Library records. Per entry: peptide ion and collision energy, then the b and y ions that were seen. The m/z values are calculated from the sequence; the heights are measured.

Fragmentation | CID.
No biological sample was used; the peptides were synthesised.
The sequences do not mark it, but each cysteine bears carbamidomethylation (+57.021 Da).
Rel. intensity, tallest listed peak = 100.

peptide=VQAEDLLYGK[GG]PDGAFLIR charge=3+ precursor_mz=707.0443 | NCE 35
228.13 11 b(2)
288.20 1 y(2)
299.17 5 b(3)
401.29 3 y(3)
428.21 2 b(4)
444.75 39 y(8)++
543.24 3 b(5)
548.36 6 y(4)
565.82 12 y(9)++
594.33 25 y(10)++
616.32 9 b(10)++
619.39 1 y(5)
656.33 5 b(6)
675.86 23 y(11)++
676.41 32 y(6)
732.40 13 y(12)++
750.87 2 b(13)++
769.41 11 b(7)
786.39 1 b(14)++
788.95 10 y(13)++
791.44 5 y(7)
846.46 7 y(14)++
888.49 73 y(8)
910.98 31 y(15)++
932.47 10 b(8)
946.50 100 y(16)++
989.49 4 b(9)
1010.53 6 y(17)++
1187.65 5 y(10)
1231.63 9 b(10)
1350.72 2 y(11)

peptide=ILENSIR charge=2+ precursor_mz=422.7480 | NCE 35
175.12 2 y(1)
227.18 28 b(2)
288.20 2 y(2)
356.22 4 b(3)
366.21 4 y(6)++
375.24 3 y(3)
470.26 1 b(4)
489.28 13 y(4)
618.32 100 y(5)
731.40 12 y(6)

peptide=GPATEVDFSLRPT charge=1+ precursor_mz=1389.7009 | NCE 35
486.30 4 y(4)
555.28 3 b(6)
573.34 5 y(5)
670.30 3 b(7)
720.40 100 y(6)
817.37 3 b(8)
835.43 4 y(7)
934.50 16 y(8)
1017.49 2 b(10)
1063.54 2 y(9)
1164.59 5 y(10)
1173.59 22 b(11)
1235.63 12 y(11)
1270.64 2 b(12)

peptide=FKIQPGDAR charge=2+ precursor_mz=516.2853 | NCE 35
175.12 5 y(1)
246.16 100 y(2)
259.16 2 b(4)++
276.17 32 b(2)
361.18 2 y(3)
389.25 20 b(3)
418.20 2 y(4)
442.75 12 y(8)++
643.32 38 y(6)
756.40 89 y(7)
786.41 93 b(7)
857.45 1 b(8)

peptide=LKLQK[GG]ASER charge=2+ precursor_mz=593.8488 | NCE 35
175.12 2 y(1)
242.19 17 b(2)
304.16 4 y(2)
352.69 2 y(5)++
355.27 12 b(3)
391.19 16 y(3)
398.76 2 b(6)++
416.72 2 y(6)++
462.23 31 y(4)
473.26 17 y(7)++
483.33 4 b(4)
537.31 77 y(8)++
704.37 32 y(5)
725.47 15 b(5)
796.50 11 b(6)
832.43 44 y(6)
883.54 4 b(7)
945.51 100 y(7)
1012.58 11 b(8)

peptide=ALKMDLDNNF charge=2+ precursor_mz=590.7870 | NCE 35
166.09 3 y(1)
185.13 6 b(2)
280.13 19 y(2)
313.22 12 b(3)
394.17 18 y(3)
444.26 19 b(4)
451.23 9 b(8)++
498.73 6 y(8)++
508.25 100 b(9)++
509.20 49 y(4)
555.27 12 y(9)++
559.29 49 b(5)
622.28 23 y(5)
672.37 71 b(6)
737.31 13 y(6)
787.40 39 b(7)
868.35 48 y(7)
901.44 26 b(8)
996.45 40 y(8)
1015.49 39 b(9)

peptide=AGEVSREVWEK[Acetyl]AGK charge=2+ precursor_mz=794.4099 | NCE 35
258.11 7 b(3)
275.17 23 y(3)
357.18 1 b(4)
430.24 1 y(7)++
444.21 4 b(5)
445.28 57 y(4)
494.76 1 y(8)++
507.75 3 b(9)++
572.28 9 b(10)++
572.81 1 y(9)++
574.32 37 y(5)
600.31 10 b(6)
616.33 5 y(10)++
657.33 14 b(11)++
665.86 50 y(11)++
692.85 8 b(12)++
721.36 7 b(13)++
729.35 25 b(7)
730.38 18 y(12)++
758.89 11 y(13)++
760.40 55 y(6)
828.42 64 b(8)
859.47 16 y(7)
988.51 10 y(8)
1014.50 66 b(9)
1143.54 100 b(10)
1144.61 38 y(9)
1231.64 14 y(10)
1313.65 68 b(11)
1330.71 3 y(11)
1384.69 68 b(12)
1441.71 25 b(13)
1459.75 16 y(12)

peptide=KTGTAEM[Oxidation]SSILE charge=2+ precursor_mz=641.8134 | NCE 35
261.14 33 y(2)
374.23 3 y(3)
388.22 3 b(4)
455.20 1 b(9)++
459.26 7 b(5)
461.26 2 y(4)
511.74 13 b(10)++
548.29 6 y(5)
568.29 40 b(11)++
588.30 8 b(6)
695.33 4 y(6)
735.33 6 b(7)
822.37 5 b(8)
824.37 4 y(7)
895.41 6 y(8)
909.40 10 b(9)
1022.48 100 b(10)
1053.48 3 y(10)
1135.57 24 b(11)

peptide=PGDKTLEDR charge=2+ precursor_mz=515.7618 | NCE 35
155.08 7 b(2)
175.12 25 y(1)
270.11 42 b(3)
290.15 76 y(2)
306.67 1 b(6)++
381.21 13 y(6)++
398.20 57 b(4)
419.19 21 y(3)
428.71 3 b(8)++
438.72 24 y(7)++
467.24 60 y(8)++
499.25 23 b(5)
532.27 37 y(4)
612.34 2 b(6)
633.32 100 y(5)
741.38 85 b(7)
761.42 33 y(6)
856.40 50 b(8)
876.44 14 y(7)
933.46 13 y(8)

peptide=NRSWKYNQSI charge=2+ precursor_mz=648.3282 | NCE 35
219.13 3 y(2)
271.15 15 b(2)
347.19 8 y(3)
358.18 9 b(3)
376.70 2 y(6)++
418.21 6 b(6)++
461.24 17 y(4)
469.74 9 y(7)++
475.24 12 b(7)++
513.26 12 y(8)++
539.26 29 b(8)++
544.26 74 b(4)
582.78 55 b(9)++
591.31 100 y(9)++
624.30 32 y(5)
672.36 79 b(5)
752.39 20 y(6)
835.42 53 b(6)
938.47 6 y(7)
949.46 29 b(7)
1025.51 15 y(8)
1077.52 8 b(8)

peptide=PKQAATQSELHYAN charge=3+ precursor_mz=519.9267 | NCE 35
204.10 2 y(2)
226.15 3 b(2)
299.17 2 b(6)++
354.21 8 b(3)
363.20 5 b(7)++
367.16 3 y(3)
406.72 2 b(8)++
417.19 3 y(7)++
425.25 2 b(4)
471.24 8 b(9)++
481.22 6 y(8)++
496.29 5 b(5)
504.22 5 y(4)
531.75 2 y(9)++
596.31 11 b(11)++
597.34 6 b(6)
617.30 9 y(5)
666.81 1 y(12)++
677.84 8 b(12)++
713.36 100 b(13)++
725.39 3 b(7)
730.86 2 y(13)++
746.35 6 y(6)
812.43 1 b(8)
833.38 16 y(7)

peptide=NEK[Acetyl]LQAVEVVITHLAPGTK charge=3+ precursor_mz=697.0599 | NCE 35
244.09 5 b(2)
362.21 2 y(7)++
402.23 13 y(4)
412.73 2 y(8)++
413.23 2 b(7)++
414.20 27 b(3)
469.28 3 y(9)++
473.27 4 y(5)
518.81 2 y(10)++
527.28 13 b(4)
568.35 4 y(11)++
576.82 4 b(10)++
586.36 3 y(6)
632.87 9 y(12)++
633.36 2 b(11)++
655.34 5 b(5)
682.40 15 y(13)++
683.88 3 b(12)++
717.92 27 y(14)++
723.41 3 y(7)
726.38 3 b(6)
752.41 2 b(13)++
781.95 64 y(15)++
808.95 2 b(14)++
824.46 5 y(8)
825.45 4 b(7)
838.49 100 y(16)++
844.47 3 b(15)++
893.00 1 b(16)++
923.54 86 y(17)++
937.55 4 y(9)
954.49 2 b(8)
972.03 3 b(18)++
988.06 1 y(18)++
1036.61 2 y(10)
1053.56 1 b(9)
1265.71 2 b(11)

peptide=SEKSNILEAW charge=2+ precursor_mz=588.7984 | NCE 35
205.10 44 y(1)
217.08 3 b(2)
276.13 37 y(2)
345.18 4 b(3)
386.71 9 b(7)++
405.18 14 y(3)
432.21 2 b(4)
451.23 7 b(8)++
486.75 31 b(9)++
518.26 32 y(4)
545.28 2 y(9)++
546.25 4 b(5)
631.34 3 y(5)
659.34 35 b(6)
745.39 2 y(6)
772.42 34 b(7)
832.42 4 y(7)
901.46 55 b(8)
960.51 8 y(8)
972.50 100 b(9)

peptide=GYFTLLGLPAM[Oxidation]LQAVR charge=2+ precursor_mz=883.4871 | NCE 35
345.22 2 y(3)
469.21 1 b(4)
473.28 1 y(4)
582.29 5 b(5)
586.37 3 y(5)
649.39 2 y(12)++
695.38 13 b(6)
733.40 2 y(6)
752.40 9 b(7)
854.98 3 y(15)++
865.48 47 b(8)
901.49 100 y(8)
1014.58 12 y(9)
1071.60 50 y(10)
1180.61 2 b(11)
1184.68 15 y(11)
1293.69 1 b(12)
1297.77 1 y(12)
1421.75 3 b(13)
1591.86 3 b(15)